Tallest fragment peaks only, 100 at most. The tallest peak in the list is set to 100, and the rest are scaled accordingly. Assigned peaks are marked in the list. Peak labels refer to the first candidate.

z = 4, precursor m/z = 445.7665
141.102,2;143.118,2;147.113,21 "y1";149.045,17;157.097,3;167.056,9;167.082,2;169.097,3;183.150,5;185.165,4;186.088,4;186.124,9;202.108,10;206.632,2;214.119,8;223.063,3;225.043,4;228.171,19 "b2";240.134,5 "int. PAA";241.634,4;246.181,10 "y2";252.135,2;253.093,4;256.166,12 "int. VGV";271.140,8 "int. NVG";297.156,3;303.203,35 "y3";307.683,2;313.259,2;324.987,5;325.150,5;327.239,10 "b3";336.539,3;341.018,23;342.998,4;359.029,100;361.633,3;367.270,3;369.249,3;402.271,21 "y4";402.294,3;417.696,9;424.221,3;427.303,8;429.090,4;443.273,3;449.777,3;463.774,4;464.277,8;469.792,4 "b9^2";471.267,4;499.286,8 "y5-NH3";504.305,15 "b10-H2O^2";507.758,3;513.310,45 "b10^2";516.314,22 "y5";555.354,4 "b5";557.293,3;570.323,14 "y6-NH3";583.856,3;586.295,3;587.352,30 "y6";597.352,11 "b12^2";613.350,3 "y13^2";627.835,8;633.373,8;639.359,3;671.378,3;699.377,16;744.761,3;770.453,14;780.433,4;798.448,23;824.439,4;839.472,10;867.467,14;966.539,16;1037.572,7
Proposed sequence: VKVLDAVRGSPAANVGVK [almost certain]
Chemical formula: C78H138N24O23; Theoretical neutral mass: 1779.0367 Da; Precursor error: +0.1 ppm; Intensity explained: 40%; Cleavages seen: 11 of 17; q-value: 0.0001

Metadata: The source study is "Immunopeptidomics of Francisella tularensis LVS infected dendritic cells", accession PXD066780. Protease: none. Spectra from Q Exactive.